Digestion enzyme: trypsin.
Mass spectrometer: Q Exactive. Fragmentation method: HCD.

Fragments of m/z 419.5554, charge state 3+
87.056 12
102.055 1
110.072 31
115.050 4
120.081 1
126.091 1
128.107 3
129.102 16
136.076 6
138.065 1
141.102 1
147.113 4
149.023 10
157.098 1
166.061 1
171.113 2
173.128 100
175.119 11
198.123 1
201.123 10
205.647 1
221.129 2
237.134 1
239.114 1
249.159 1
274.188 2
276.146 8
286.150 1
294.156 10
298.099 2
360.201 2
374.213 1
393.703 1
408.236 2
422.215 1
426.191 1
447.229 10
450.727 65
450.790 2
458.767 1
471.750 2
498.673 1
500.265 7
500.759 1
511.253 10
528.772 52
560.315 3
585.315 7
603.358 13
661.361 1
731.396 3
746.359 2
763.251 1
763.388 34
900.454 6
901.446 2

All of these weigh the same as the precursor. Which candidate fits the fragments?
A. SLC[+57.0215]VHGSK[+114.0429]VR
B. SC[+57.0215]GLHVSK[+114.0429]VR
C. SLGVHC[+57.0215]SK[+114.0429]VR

(C)

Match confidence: secure, 99%
Identified fragments: 110.072: imm. H, 129.102: int(GV-CO), 157.098: int(GV), 171.113: int(LG), 173.128: a2, 175.119: y1, 201.123: b2, 237.134: int(VH), 274.188: y2, 294.156: int(GVH), 298.099: int(HC[+57.0215]), 450.727: y6++, 500.265: y7++, 528.772: y8++, 585.315: y9++, 603.358: y4, 746.359: y5-NH3, 763.388: y5, 900.454: y6